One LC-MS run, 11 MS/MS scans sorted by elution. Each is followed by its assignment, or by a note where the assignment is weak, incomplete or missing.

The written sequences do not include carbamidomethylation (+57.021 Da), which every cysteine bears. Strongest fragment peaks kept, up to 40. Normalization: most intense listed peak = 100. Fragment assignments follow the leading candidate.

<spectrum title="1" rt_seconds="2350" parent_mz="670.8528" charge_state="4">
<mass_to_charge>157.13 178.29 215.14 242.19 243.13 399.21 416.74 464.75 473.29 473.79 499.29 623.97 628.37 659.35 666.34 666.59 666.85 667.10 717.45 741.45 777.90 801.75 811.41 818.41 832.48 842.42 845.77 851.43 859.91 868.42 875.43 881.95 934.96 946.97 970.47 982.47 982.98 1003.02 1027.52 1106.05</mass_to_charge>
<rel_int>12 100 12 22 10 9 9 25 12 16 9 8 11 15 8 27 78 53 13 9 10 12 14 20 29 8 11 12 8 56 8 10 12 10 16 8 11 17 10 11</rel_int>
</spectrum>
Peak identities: no assignments
What it could be: no reliable match

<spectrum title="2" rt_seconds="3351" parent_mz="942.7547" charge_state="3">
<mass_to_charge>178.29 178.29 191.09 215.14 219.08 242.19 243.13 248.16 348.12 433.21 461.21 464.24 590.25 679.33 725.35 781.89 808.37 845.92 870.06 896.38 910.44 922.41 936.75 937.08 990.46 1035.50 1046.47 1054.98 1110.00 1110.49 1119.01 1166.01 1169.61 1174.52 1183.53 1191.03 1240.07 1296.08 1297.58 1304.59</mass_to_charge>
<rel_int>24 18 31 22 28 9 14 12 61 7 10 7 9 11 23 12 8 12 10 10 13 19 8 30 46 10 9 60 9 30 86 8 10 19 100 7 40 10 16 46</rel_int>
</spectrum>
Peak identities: no assignments
What it could be: no confident match

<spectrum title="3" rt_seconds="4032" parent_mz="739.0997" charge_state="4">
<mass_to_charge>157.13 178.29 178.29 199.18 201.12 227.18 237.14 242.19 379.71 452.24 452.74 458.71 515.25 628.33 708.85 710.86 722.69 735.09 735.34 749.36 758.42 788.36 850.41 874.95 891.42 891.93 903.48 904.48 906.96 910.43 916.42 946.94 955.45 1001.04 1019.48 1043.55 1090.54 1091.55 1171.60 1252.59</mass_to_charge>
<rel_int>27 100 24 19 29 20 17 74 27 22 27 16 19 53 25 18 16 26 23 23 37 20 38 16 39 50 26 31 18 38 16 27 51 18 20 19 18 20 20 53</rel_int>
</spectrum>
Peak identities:
| m/z | ion |
|---|---|
| 891.42 | y15++ |
| 955.45 | y16++ +Q |
| 1019.48 | y17++ +Q |
| 722.69 | y18+++ +Q |
| 237.14 | b2 +VH |
| 515.25 | b4 +FM |
| 628.33 | b5 +I |
| 788.36 | b6 +C |
| 916.42 | b7 +Q |
| 458.71 | b7++ |
| 946.94 | y16-NH3++ |
| 891.93 | y15++ isotope |
What it could be:
1) VHFMICQQQDDEIEAGIEHLHQLY (fairly confident, 90%)
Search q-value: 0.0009; Source protein: Altronate dehydratase (uxaA, P42604); Organism: Escherichia coli

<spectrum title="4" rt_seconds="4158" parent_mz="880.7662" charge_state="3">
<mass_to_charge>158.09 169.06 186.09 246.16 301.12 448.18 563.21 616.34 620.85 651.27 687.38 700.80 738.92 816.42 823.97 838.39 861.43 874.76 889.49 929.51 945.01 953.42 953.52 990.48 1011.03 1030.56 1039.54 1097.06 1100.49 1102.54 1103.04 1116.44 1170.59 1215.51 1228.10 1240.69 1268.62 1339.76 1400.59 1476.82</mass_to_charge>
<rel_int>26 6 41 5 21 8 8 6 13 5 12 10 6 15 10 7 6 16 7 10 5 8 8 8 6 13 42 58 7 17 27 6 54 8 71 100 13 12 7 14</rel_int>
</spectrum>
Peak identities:
| m/z | ion |
|---|---|
| 246.16 | y2 +AR |
| 616.34 | y5 +QLE |
| 687.38 | y6 +A |
| 816.42 | y7 +E |
| 929.51 | y8 +L |
| 1030.56 | y9 +T |
| 1240.69 | y11 +PL |
| 620.85 | y11++ |
| 1339.76 | y12 +V |
| 1476.82 | y13 +H |
| 738.92 | y13++ |
| 823.97 | y15++ +AV |
| 889.49 | y16++ +M |
| 953.52 | y17++ +Q |
| 1011.03 | y18++ +D |
| 1039.54 | y19++ +G |
| 1097.06 | y20++ +D |
| 1170.59 | y21++ +F |
| 1228.10 | y22++ +D |
| 186.09 | b2 +NA |
| 301.12 | b3 +D |
| 448.18 | b4 +F |
| 563.21 | b5 +D |
| 651.27 | b12++ |
| 1400.59 | b13 +V |
| 700.80 | b13++ |
| 945.01 | y17-NH3++ |
| 169.06 | b2-NH3 |
| 158.09 | a2 |
| 874.76 | precursor-H2O+++ |
What it could be:
1) NADFDGDQMAVHVPLTLEAQLEAR (confident, 99%)
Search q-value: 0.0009; Source protein: DNA-directed RNA polymerase subunit beta' (rpoC, P0A8T8); Organism: Escherichia coli

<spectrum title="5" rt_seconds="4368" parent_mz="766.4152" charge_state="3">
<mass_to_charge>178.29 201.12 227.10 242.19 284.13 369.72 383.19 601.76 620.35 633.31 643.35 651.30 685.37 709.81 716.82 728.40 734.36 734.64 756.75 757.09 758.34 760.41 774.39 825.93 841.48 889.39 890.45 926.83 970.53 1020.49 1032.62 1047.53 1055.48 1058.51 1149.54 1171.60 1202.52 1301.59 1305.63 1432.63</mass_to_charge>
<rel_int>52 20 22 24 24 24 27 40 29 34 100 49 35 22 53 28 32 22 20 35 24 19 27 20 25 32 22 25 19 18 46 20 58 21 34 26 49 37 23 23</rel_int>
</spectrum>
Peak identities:
| m/z | ion |
|---|---|
| 685.37 | y6 |
| 1055.48 | y10 |
| 633.31 | y12++ +PI |
| 1032.62 | b9 |
| 760.41 | precursor-H2O+++ |
What it could be:
1) VLLHLIDIDPIDGT(-18.01)DPVENAR (doubtful, 10%)
2) VLLHLIDIDPID(-18.01)GTDPVENAR (doubtful, 10%)
3) VLLHLIDIDPIDGTD(-18.01)PVENAR (doubtful, 10%)
4) none of these (leaning, 70%)

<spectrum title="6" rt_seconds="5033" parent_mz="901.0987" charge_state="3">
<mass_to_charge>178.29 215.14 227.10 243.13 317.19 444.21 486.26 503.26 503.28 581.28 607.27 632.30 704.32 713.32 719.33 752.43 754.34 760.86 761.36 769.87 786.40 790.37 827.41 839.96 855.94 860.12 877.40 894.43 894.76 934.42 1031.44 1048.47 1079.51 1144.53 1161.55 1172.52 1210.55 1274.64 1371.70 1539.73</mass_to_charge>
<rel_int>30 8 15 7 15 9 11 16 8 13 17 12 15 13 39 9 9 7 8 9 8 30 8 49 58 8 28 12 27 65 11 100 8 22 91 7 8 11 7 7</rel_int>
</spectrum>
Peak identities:
| m/z | ion |
|---|---|
| 317.19 | y3 +AAR |
| 503.26 | y5 +AD |
| 632.30 | y6 +E |
| 719.33 | y7 +S |
| 790.37 | y8 +A |
| 877.40 | y9 +S |
| 934.42 | y10 +G |
| 1048.47 | y11 +N |
| 1161.55 | y12 +I |
| 581.28 | y12++ |
| 1274.64 | y13 +I |
| 243.13 | b2 +IE |
| 486.26 | b4 +KD |
| 827.41 | b13++ |
| 1031.44 | y11-NH3 |
| 1144.53 | y12-NH3 |
| 215.14 | a2 |
What it could be:
1) IEKDW(+31.99)YTLMNTIINGSASEADAAR (fairly confident, 85%)
2) none of these (doubtful, 15%)
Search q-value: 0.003; Source protein: Stringent starvation protein A (sspA, P0ACA5); Organism: Escherichia coli

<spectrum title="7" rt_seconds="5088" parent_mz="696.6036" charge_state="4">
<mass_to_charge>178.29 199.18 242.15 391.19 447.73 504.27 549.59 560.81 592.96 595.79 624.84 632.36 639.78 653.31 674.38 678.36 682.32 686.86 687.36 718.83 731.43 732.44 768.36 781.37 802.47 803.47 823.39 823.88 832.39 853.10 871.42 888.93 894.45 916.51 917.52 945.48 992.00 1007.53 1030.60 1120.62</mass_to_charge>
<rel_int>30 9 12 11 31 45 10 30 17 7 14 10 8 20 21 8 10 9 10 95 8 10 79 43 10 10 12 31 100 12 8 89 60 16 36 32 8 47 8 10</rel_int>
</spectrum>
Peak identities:
| m/z | ion |
|---|---|
| 595.79 | y11++ |
| 653.31 | y12++ +D |
| 718.83 | y13++ +M |
| 768.36 | y14++ +V |
| 832.39 | y15++ +Q |
| 888.93 | y16++ +L |
| 592.96 | y16+++ |
| 945.48 | y17++ +L |
| 781.37 | b7 |
| 391.19 | b7++ |
| 894.45 | b8 +I |
| 447.73 | b8++ |
| 1007.53 | b9 +L |
| 504.27 | b9++ |
| 1120.62 | b10 +L |
| 560.81 | b10++ |
| 624.84 | b11++ +Q |
| 674.38 | b12++ +V |
| 823.39 | y15-H2O++ |
| 823.88 | y15-NH3++ |
| 242.15 | int. LQ |
What it could be:
1) AHPDVFNILLQVMDN(+0.98)GTLTDNNGRK (tentative, 45%)
2) AHPDVFNILLQVMDNGTLTDNN(+0.98)GRK (doubtful, 35%)
3) AHPDVFNILLQVMDNGTLTDN(+0.98)NGRK (doubtful, 10%)
Source protein: ATP-dependent Clp protease ATP-binding subunit ClpA (clpA, P0ABI1); Organism: Escherichia coli

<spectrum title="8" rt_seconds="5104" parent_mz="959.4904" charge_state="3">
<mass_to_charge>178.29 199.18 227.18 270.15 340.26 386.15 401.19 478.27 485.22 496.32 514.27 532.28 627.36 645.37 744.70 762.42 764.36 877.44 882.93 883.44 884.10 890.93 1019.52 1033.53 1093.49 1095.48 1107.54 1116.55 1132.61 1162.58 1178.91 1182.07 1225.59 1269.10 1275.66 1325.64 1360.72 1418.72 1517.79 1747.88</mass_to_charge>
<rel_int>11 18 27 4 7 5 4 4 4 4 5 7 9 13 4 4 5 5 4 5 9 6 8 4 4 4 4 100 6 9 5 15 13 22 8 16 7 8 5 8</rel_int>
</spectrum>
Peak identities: no assignments
What it could be: no reliable match

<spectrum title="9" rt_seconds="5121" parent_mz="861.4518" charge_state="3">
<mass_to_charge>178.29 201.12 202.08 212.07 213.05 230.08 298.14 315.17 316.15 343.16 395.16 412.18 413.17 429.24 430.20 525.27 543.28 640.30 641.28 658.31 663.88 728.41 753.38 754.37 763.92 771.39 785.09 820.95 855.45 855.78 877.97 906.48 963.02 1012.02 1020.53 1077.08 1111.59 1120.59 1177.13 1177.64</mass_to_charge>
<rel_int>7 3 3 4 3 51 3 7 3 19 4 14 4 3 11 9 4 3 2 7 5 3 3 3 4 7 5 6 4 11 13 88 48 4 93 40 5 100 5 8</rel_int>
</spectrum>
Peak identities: no assignments
What it could be: none found

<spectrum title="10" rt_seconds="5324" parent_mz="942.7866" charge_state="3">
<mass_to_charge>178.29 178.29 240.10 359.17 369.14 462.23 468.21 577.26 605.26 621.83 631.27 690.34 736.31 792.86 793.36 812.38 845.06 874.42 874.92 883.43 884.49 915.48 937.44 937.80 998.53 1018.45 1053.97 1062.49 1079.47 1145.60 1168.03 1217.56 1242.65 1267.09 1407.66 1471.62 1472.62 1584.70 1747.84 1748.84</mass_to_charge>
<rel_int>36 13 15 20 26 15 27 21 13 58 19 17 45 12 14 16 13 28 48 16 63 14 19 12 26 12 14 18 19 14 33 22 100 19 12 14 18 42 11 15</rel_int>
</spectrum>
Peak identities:
| m/z | ion |
|---|---|
| 884.49 | y7 |
| 998.53 | y8 +N |
| 1145.60 | y9 +F |
| 1242.65 | y10 +P |
| 621.83 | y10++ |
| 1062.49 | b9 |
| 605.26 | b10++ +M(+15.99) |
| 1471.62 | b12 +FD |
| 736.31 | b12++ |
| 1584.70 | b13 +L |
| 792.86 | b13++ |
| 1747.84 | y14-NH3 |
| 874.42 | y14-NH3++ |
| 359.17 | int. PFN |
| 793.36 | b13++ isotope |
| 874.92 | y14-NH3++ isotope |
| 1472.62 | b12 isotope |
| 1748.84 | y14-NH3 isotope |
What it could be:
1) NFQFASHMVM(+15.99)FDLPFNPDLLE(+14.02)QR (doubtful, 25%)
2) NFQFASHMVM(+15.99)FDLPFNPD(+14.02)LLEQR (doubtful, 10%)
3) none of these (leaning, 65%)

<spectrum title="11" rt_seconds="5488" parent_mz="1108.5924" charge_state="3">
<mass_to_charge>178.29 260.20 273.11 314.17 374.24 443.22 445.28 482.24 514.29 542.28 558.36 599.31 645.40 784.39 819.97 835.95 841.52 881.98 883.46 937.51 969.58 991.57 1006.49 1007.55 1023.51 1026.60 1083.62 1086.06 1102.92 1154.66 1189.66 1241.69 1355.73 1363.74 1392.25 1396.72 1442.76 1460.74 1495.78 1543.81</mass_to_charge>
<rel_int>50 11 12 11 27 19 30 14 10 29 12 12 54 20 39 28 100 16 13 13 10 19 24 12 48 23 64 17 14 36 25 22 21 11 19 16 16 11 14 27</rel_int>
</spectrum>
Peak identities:
| m/z | ion |
|---|---|
| 260.20 | y2 +LK |
| 374.24 | y3 +N |
| 445.28 | y4 +A |
| 558.36 | y5 +L |
| 645.40 | y6 +S |
| 841.52 | y8 +PV |
| 969.58 | y9 +Q |
| 1026.60 | y10 +G |
| 1083.62 | y11 +G |
| 1154.66 | y12 +A |
| 1241.69 | y13 +S |
| 1355.73 | y14 +N |
| 1442.76 | y15 +S |
| 1543.81 | y16 +T |
| 314.17 | b3 +GIE(+14.02) |
| 443.22 | b4 +E |
| 542.28 | b5 +V |
| 599.31 | b6 +G |
| 1023.51 | b10 |
| 1396.72 | b13 +PYI |
| 1495.78 | b14 +V |
| 1006.49 | b10-NH3 |
| 514.29 | a5 |
| 1102.92 | precursor-NH3+++ |
| 273.11 | int. E(+14.02)E |
What it could be:
1) GIE(+14.02)EVGPNNVPYIVATITSNSAGGQPVSLANLK (leaning, 80%)
2) none of these (doubtful, 20%)

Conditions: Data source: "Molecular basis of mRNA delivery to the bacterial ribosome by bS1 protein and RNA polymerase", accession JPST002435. The origin of the sample is Escherichia coli. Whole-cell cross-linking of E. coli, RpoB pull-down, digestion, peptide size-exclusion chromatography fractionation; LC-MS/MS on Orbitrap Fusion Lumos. Conditions of this sample: fraction: peptide SEC fraction 7. Proteins were proteolysed with trypsin. Acquisition details: instrument Orbitrap Fusion Lumos, fragmentation HCD.